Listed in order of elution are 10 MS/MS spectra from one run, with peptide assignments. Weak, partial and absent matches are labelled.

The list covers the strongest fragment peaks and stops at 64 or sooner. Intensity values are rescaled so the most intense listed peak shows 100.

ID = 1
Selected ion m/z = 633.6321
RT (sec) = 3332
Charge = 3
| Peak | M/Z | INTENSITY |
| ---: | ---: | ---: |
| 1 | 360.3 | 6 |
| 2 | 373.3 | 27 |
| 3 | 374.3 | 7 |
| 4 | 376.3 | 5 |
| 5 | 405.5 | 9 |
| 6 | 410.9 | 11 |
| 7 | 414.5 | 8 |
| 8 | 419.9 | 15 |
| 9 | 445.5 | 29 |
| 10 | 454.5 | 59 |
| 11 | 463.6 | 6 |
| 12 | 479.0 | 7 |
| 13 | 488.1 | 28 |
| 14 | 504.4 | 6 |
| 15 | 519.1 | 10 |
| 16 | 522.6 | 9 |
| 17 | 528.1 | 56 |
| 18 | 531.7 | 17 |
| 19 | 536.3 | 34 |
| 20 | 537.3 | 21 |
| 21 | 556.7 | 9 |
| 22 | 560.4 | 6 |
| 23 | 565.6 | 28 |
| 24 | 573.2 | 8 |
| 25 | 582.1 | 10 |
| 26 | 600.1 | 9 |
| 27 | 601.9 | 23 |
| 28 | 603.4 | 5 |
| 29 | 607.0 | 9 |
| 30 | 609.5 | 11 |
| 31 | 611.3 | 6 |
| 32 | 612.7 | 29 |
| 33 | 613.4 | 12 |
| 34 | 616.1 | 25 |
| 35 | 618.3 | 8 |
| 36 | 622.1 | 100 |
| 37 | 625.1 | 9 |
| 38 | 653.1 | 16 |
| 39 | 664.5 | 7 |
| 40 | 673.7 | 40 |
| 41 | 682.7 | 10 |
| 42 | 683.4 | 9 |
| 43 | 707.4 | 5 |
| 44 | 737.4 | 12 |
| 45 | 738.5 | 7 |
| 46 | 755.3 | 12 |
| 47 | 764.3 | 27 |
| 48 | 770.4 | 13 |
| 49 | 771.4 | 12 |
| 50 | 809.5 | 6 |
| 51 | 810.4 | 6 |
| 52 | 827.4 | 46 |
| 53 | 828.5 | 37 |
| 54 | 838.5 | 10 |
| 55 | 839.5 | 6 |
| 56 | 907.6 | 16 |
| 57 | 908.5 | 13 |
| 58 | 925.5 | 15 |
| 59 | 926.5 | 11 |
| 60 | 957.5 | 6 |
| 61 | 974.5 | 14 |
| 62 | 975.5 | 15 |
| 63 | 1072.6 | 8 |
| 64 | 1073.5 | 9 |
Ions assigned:
y3 +PTR	373.3
y4 +Y	536.3
y5 +M(+15.99)	683.4
y6 +S	770.4
y7 +G	827.4
y7^2	414.5
y8 +F	974.5
y8^2	488.1
y10^2 +TS	582.1
b4	737.4
b5 +T	838.5
b6 +S	925.5
b7 +F	1072.6
b8^2 +G	565.6
y7-18	809.5
y8-17	957.5
b2-18	504.4
b7-18^2	528.1
b10-18^2	673.7
y3 M+1	374.3
b4 M+1	738.5
b5 M+1	839.5
Putative peptide: (+229.16)-YESQTSFGSM(+15.99)YPTR - confident, 99%

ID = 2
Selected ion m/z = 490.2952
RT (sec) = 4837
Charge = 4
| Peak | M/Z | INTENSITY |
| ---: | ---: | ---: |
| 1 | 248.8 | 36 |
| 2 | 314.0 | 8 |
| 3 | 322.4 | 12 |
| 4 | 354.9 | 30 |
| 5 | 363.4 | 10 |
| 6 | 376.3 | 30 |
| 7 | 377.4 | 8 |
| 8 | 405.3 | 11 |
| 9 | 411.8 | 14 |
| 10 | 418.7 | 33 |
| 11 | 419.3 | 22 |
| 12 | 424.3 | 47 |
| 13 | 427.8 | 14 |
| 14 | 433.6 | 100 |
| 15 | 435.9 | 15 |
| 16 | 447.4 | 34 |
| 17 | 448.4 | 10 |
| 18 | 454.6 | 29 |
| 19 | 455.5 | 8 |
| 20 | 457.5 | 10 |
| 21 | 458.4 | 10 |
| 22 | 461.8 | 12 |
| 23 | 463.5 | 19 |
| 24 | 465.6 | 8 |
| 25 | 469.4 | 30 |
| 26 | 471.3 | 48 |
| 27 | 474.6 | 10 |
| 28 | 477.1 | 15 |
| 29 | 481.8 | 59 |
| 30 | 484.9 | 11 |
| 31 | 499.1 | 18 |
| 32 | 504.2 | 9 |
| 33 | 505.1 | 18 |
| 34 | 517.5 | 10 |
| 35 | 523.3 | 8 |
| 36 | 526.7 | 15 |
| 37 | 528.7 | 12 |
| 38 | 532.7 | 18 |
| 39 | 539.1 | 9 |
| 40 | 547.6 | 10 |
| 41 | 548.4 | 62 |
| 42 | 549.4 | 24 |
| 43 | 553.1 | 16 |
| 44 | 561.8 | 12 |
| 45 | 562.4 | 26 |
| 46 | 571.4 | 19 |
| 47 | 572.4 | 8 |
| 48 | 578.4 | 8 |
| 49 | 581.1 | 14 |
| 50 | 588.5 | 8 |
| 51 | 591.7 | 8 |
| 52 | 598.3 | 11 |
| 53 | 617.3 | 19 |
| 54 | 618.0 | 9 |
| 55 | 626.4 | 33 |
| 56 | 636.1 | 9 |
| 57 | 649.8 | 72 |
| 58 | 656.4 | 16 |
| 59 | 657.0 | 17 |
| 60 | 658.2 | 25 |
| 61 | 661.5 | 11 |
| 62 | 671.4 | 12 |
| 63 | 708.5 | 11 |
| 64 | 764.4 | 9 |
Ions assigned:
y1 +K(+229.16)	376.3
y2 +A	447.4
y3 +T	548.4
y4 +L	661.5
y7^2 +GPH	477.1
y8^2 +V	526.7
y9^2 +A	561.8
b3 +(+229.16)-DLL	571.4
b4 +H	708.5
b4^2	354.9
b5^2 +Q	418.7
b9^2	581.1
b10^2 +H	649.8
b10^3	433.6
b11^3 +L	471.3
y1 M+1	377.4
y2 M+1	448.4
y3 M+1	549.4
b3 M+1	572.4
Putative peptide: (+229.16)-DLLHQAVGPHLTAK(+229.16) - confident, 99%

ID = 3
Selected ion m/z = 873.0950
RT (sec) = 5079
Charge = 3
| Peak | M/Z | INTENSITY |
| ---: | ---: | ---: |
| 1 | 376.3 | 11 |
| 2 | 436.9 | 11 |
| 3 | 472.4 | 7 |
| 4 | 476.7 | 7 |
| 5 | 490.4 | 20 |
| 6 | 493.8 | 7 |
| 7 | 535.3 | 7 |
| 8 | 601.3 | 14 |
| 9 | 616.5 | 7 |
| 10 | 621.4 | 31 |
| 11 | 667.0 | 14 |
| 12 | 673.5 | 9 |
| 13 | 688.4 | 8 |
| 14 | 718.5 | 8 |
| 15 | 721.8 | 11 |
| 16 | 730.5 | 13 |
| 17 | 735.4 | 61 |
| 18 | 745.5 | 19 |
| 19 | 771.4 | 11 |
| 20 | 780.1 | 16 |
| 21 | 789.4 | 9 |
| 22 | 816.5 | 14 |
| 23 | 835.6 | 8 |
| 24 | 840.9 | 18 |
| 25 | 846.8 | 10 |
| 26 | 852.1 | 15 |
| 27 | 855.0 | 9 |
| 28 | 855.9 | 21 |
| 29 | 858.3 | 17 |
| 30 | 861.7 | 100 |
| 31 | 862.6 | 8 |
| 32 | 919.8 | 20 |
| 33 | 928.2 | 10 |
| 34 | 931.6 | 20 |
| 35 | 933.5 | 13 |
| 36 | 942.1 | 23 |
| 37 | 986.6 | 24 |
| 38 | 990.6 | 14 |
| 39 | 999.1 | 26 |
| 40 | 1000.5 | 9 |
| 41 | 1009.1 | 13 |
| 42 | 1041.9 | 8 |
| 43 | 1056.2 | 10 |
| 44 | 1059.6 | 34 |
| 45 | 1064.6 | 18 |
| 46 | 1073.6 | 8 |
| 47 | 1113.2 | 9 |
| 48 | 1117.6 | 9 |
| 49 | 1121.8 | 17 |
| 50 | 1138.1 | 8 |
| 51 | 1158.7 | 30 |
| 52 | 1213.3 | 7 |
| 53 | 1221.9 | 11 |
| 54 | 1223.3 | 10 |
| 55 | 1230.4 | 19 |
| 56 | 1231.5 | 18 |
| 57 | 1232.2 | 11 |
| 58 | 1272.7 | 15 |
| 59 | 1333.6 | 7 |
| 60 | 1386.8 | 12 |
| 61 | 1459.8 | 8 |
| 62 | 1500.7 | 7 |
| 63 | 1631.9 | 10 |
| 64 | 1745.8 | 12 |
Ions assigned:
y1 +K(+229.16)	376.3
y2 +N	490.4
y3 +M	621.4
y4 +N	735.4
y5^2 +H	436.9
y6 +N	986.6
y6^2	493.8
y7 +M	1117.6
y8^2 +N	616.5
y9^2 +N	673.5
y10 +N	1459.8
y10^2	730.5
y11^2 +V	780.1
y15^2	1009.1
y16^2 +E	1073.6
y17^2 +E	1138.1
b3 +(+229.16)-LEE	601.3
b4 +S	688.4
b5 +G	745.5
b6 +W	931.6
b7 +Q	1059.6
b8 +V	1158.7
b9 +N	1272.7
b10 +N	1386.8
b11 +N	1500.7
b12 +M	1631.9
b12^2	816.5
b13 +N	1745.8
b14^2 +H	942.1
b15^2 +N	999.1
b17^2 +MN	1121.8
y4-17	718.5
b16^2 or y16-18^2	1064.6
Putative peptide: (+229.16)-LEESGWQVNNNMNHNMNK(+229.16) - confident, 99%

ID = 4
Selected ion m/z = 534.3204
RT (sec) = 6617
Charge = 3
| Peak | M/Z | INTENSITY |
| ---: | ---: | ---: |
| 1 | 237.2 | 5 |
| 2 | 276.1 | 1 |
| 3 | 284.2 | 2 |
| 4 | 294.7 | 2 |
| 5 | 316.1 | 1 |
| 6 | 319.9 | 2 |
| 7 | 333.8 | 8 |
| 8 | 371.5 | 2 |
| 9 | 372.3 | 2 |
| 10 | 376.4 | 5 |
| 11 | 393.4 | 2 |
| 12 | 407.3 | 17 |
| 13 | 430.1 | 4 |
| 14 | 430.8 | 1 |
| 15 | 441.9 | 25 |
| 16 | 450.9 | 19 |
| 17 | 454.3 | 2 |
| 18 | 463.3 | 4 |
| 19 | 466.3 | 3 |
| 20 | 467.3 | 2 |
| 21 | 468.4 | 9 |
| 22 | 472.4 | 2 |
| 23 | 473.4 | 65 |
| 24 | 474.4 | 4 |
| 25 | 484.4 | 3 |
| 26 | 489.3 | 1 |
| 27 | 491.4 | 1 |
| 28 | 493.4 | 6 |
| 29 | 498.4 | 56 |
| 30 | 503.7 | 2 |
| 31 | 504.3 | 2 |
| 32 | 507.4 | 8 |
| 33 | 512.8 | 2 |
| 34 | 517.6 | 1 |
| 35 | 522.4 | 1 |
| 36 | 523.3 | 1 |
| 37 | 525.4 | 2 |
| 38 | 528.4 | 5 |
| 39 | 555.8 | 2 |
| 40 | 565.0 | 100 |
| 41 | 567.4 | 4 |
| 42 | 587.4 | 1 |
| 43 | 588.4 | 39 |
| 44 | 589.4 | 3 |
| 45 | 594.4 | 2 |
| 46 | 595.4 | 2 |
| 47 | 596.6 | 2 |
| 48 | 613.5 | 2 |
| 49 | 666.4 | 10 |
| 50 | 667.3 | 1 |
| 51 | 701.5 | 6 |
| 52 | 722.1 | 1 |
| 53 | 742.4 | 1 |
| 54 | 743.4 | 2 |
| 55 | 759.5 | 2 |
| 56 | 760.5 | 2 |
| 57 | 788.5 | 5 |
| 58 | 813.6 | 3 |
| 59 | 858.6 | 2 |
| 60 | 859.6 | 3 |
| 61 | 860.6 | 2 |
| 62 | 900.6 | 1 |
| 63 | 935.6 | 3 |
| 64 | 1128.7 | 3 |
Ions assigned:
y1 +K(+229.16)	376.4
y2 +P	473.4
y2^2	237.2
y3 +D	588.4
y3^2	294.7
y4 +I	701.5
y5 +S	788.5
y6 +F	935.6
y6^2	468.4
b3 +(+229.16)-SHL	567.4
b4 +V	666.4
b4^2	333.8
b5 +F	813.6
b5^2	407.3
b6 +S	900.6
b6^2	450.9
b7^2 +I	507.4
b8 +D	1128.7
b8^2	565.0
b6-18^2	441.9
b7-18^2	498.4
b8-18^2	555.8
precursor-18^3	528.4
y2 M+1	474.4
y3 M+1	589.4
b4 M+1	667.3
Putative peptide: (+229.16)-SHLVFSIDPK(+229.16) - confident, 99%

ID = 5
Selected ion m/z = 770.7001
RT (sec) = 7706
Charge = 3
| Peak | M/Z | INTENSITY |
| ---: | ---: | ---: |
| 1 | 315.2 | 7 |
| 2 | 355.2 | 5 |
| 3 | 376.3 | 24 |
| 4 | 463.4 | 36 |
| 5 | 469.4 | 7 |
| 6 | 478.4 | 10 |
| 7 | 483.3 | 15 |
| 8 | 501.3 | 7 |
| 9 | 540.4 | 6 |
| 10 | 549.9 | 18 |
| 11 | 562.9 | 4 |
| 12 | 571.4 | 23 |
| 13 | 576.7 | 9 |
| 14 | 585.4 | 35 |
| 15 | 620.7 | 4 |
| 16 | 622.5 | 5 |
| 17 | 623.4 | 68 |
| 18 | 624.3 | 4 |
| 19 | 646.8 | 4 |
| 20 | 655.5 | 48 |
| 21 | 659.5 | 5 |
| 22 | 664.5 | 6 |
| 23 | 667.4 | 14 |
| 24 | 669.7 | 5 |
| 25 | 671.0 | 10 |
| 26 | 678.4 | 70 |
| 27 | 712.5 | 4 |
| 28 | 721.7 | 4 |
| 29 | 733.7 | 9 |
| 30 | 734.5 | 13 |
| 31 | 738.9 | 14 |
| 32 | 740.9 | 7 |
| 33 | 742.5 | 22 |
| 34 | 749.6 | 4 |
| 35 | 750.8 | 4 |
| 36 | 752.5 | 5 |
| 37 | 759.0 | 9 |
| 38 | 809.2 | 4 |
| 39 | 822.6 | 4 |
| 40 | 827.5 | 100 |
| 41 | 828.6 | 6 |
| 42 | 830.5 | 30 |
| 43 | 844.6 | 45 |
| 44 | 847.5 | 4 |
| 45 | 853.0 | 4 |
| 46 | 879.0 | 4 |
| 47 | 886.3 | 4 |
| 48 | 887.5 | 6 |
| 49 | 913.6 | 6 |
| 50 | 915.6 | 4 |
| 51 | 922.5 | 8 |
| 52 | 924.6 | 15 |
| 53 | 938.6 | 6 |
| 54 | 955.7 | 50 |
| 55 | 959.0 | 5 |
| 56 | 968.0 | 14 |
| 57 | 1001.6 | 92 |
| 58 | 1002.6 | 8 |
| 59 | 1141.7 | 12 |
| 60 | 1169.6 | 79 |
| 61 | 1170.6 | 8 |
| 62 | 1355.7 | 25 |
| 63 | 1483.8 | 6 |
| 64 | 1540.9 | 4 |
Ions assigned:
y1 +K(+229.16)	376.3
y2 +S	463.4
y3 +C(+57.02)	623.4
y5 +GF	827.5
y6 +Q	955.7
y6^2	478.4
y7 +W	1141.7
y7^2	571.4
y9^2 +PA	655.5
y10^2 +N	712.5
y11^2 +G	740.9
y12^2 +Y	822.6
b4	667.4
b5 +Y	830.5
b6 +G	887.5
b7 +N	1001.6
b8^2 +P	549.9
b9 +A	1169.6
b9^2	585.4
b10 +W	1355.7
b10^2	678.4
b11 +Q	1483.8
b11^2	742.5
b12 +G	1540.9
b13^2 +F	844.6
b14^2 +C(+57.02)	924.6
b15^2 +S	968.0
y4-18	752.5
y6-17	938.6
b11-18^2	733.7
b14-18^2	915.6
b15-18^2	959.0
y3 M+1	624.3
y5 M+1	828.6
b7 M+1	1002.6
b9 M+1	1170.6
Putative peptide: (+229.16)-GC(+57.02)GYYGNPAWQGFC(+57.02)SK(+229.16) - confident, 99%

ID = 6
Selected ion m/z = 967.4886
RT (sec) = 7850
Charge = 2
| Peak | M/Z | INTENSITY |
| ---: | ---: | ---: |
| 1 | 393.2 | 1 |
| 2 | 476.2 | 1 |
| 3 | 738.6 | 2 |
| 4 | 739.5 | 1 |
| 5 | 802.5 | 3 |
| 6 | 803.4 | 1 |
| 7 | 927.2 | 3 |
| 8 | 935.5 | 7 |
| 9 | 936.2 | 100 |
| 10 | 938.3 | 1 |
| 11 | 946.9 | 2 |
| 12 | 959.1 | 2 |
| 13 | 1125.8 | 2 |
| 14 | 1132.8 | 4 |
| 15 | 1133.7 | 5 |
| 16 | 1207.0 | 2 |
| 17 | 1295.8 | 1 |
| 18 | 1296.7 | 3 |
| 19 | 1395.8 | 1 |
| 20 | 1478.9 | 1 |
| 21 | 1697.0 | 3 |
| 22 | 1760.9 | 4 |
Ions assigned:
y10	1132.8
b1 +(+229.16)-Y	393.2
b4 +M(+15.99)VY	802.5
b4 M+1	803.4
Putative peptide: (+229.16)-YM(+15.99)VYPQTFALNADR - tentative, 60% or none of these - tentative, 40%

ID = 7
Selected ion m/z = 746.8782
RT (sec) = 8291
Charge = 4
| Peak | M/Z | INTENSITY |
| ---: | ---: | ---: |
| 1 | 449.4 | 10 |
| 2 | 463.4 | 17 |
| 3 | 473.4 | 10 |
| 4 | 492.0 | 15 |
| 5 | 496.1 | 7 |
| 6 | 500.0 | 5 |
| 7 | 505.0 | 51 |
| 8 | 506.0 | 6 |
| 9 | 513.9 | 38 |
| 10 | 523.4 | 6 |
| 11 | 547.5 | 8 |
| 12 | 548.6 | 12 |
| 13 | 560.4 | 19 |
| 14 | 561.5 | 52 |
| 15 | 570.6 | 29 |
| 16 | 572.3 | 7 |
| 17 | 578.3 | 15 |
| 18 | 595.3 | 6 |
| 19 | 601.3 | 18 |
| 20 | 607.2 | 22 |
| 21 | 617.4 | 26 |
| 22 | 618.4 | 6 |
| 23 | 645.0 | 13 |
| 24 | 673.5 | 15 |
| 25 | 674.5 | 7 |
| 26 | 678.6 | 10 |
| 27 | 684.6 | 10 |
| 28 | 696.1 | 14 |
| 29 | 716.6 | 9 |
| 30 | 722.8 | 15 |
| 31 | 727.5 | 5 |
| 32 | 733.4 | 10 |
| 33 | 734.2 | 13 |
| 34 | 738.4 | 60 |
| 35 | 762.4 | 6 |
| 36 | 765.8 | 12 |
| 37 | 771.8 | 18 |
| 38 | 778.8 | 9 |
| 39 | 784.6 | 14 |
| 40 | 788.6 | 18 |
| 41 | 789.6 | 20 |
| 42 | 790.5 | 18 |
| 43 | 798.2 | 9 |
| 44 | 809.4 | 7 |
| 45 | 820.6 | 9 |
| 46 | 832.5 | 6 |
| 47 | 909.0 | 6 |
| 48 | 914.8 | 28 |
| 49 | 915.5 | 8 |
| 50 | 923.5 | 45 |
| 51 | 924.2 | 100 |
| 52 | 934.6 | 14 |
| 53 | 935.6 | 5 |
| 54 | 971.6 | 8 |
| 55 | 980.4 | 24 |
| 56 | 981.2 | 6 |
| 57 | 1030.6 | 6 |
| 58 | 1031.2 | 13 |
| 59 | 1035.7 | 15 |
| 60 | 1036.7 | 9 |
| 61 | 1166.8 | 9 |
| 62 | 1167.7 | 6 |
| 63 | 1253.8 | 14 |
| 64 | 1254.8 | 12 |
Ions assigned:
y4	473.4
y5 +S	560.4
y6 +I	673.5
y7 +F	820.6
y8 +N	934.6
y9 +T	1035.7
y10 +M	1166.8
y11 +S	1253.8
y12^2 +H	696.1
y17^2	923.5
y18^2 +I	980.4
y19^2 +T	1030.6
b4	617.4
b5 +G	674.5
b7^2 +NH	463.4
b8^2 +T	513.9
b9^2 +I	570.6
b14^2	798.2
b4 M+1	618.4
y8 M+1	935.6
y9 M+1	1036.7
y10 M+1	1167.7
y11 M+1	1254.8
Putative peptide: (+229.16)-QGSDGNHTIPASSLHSMTNFISGLQR - confident, 99%

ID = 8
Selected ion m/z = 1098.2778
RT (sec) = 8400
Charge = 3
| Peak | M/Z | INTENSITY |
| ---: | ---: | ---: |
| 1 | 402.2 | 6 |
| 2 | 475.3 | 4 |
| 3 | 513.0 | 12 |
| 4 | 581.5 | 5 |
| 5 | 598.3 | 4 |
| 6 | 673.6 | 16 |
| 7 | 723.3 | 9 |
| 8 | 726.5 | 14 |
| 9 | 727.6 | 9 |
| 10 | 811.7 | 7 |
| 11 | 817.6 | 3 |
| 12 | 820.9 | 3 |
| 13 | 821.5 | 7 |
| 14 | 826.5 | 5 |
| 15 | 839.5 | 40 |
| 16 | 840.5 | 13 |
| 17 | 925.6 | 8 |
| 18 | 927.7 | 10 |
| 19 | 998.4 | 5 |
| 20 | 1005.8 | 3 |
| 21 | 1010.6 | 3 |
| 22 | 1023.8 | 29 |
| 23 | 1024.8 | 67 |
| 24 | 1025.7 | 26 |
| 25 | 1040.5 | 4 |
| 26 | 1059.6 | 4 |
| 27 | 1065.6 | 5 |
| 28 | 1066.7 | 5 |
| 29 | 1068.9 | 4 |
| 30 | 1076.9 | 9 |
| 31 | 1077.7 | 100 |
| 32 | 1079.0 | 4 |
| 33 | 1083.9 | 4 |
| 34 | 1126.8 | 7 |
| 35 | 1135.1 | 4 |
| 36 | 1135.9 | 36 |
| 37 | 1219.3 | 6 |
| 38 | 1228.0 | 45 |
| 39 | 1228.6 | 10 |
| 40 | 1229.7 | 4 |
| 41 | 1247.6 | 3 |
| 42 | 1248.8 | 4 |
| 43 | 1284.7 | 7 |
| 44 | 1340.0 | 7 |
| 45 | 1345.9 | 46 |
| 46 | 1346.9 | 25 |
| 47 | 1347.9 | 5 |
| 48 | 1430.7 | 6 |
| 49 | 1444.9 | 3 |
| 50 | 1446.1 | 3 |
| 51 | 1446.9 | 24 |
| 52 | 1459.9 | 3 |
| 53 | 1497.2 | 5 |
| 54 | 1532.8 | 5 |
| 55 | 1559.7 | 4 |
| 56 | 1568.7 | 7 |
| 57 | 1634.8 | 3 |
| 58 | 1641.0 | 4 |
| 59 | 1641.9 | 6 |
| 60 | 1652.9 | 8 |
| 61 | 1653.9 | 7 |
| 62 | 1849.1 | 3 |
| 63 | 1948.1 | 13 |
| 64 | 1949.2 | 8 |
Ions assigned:
y2 +VK(+229.16)	475.3
y6	927.7
y7 +P	1024.8
y7^2	513.0
y9 +SH	1248.8
y10 +P	1345.9
y10^2	673.6
y11 +V	1444.9
y11^2	723.3
y13 +PV	1641.0
y19^2	1135.9
y21^2 +PS	1228.0
y26^2	1497.2
b2 +(+229.16)-AT	402.2
b4 +PV	598.3
b5 +Q	726.5
b6 +L	839.5
b14	1652.9
b16 +PV	1849.1
b17 +V	1948.1
b19^2 +PS	1066.7
b20^2 +H	1135.1
b14-18	1634.8
b6 M+1	840.5
y7 M+1	1025.7
y10 M+1	1346.9
b14 M+1	1653.9
b17 M+1	1949.2
Putative peptide: (+229.16)-ATPVQLPSPPC(+57.02)TSSPVVPSHPPVQQVK(+229.16) - confident, 99%

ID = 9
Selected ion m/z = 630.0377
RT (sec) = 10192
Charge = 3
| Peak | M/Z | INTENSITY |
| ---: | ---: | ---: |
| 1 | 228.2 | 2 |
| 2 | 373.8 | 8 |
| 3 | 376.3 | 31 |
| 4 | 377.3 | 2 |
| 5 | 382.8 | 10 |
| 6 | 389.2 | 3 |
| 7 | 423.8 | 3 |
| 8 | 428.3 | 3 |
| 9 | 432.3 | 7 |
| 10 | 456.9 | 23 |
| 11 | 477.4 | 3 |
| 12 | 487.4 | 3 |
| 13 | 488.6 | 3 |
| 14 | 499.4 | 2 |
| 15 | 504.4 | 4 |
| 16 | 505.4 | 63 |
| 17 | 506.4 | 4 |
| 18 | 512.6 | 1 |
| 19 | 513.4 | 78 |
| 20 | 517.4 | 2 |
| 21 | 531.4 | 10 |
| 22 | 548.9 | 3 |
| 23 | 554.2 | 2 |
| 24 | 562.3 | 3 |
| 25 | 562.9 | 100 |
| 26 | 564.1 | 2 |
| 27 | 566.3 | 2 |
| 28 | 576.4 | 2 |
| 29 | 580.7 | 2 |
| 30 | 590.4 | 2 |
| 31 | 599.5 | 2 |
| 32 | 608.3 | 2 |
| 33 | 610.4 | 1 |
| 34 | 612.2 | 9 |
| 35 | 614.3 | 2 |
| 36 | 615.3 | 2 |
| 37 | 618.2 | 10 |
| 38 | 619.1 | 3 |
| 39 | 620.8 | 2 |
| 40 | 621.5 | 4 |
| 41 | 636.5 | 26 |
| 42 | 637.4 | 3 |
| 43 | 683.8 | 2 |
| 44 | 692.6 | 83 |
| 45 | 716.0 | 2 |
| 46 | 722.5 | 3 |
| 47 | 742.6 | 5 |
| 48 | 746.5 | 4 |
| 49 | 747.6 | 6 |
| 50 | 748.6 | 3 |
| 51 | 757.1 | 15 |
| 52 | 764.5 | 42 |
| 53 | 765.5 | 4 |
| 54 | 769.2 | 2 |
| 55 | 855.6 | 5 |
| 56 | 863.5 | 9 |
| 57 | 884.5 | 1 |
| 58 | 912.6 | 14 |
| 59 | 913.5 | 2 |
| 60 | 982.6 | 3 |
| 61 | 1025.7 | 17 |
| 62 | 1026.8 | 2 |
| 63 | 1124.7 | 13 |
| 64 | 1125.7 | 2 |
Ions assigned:
y1 +K(+229.16)	376.3
y2 +E	505.4
y3 +M	636.5
y4 +Q	764.5
y4^2	382.8
y5 +V	863.5
y5^2	432.3
b3 +(+229.16)-STL	531.4
b5 +PN	742.6
b6 +L	855.6
b6^2	428.3
b7 +G	912.6
b7^2	456.9
b8 +L	1025.7
b8^2	513.4
b9 +V	1124.7
b9^2	562.9
b11^2 +QM	692.6
b12^2 +E	757.1
y2-18	487.4
y4-18	746.5
b8-18^2	504.4
b10-18^2	618.2
y1 M+1	377.3
y2 M+1	506.4
y3 M+1	637.4
y4 M+1	765.5
b7 M+1	913.5
b8 M+1	1026.8
b9 M+1	1125.7
Putative peptide: (+229.16)-STLPNLGLVQMEK(+229.16) - confident, 99%

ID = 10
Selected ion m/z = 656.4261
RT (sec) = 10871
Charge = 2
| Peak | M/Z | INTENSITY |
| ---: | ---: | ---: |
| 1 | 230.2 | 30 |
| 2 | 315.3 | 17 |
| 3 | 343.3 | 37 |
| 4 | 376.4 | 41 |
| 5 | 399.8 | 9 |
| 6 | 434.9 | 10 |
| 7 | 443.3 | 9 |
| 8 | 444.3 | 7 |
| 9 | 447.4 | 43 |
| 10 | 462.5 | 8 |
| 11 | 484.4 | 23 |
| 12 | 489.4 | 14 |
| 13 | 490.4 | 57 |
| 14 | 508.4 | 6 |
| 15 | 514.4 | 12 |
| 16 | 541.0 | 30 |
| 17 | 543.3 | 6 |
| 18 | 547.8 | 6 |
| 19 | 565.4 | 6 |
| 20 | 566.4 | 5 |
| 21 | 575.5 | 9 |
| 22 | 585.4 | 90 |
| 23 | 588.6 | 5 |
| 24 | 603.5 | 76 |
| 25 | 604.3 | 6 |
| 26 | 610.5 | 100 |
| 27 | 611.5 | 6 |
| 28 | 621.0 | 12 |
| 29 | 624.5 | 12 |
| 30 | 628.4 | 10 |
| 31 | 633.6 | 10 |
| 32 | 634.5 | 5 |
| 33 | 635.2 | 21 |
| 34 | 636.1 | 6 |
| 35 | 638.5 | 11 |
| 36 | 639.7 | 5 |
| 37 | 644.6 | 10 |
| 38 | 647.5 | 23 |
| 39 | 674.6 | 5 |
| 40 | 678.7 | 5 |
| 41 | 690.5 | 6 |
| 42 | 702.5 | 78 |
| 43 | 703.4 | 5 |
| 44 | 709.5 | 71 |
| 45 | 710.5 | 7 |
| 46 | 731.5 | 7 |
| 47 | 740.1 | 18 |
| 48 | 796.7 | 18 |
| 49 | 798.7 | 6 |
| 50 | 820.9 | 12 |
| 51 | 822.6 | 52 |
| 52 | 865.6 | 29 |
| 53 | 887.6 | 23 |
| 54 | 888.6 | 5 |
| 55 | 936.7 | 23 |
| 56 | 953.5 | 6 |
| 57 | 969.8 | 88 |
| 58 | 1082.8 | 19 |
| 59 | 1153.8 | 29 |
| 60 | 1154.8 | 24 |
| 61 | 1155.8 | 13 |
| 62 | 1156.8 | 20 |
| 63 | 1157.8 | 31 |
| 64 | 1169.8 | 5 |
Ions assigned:
y1 +K(+229.16)	376.4
y2 +A	447.4
y3 +Y	610.5
y4 +V	709.5
y5 +L	822.6
y6 +F	969.8
b1 +(+229.16)-L	343.3
b2 +F	490.4
b3 +L	603.5
b4 +V	702.5
b5 +Y	865.6
b6 +A	936.7
b3-18	585.4
a1	315.3
a2	462.5
a3	575.5
a4	674.6
precursor-18^2	647.5
b3 M+1	604.3
y3 M+1	611.5
b4 M+1	703.4
y4 M+1	710.5
Putative peptide: (+229.16)-LFLVYAK(+229.16) - confident, 99%

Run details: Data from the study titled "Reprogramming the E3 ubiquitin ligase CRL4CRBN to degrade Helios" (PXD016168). Organism(s): Homo sapiens. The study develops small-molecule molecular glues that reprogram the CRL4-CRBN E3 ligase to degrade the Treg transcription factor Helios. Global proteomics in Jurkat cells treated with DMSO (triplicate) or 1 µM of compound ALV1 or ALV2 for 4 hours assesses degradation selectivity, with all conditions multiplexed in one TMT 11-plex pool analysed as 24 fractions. Digest: trypsin. The spectra come from Orbitrap Fusion Lumos, and fragmentation was by CID. Fragment masses are of low resolution, good to about 0.5 m/z.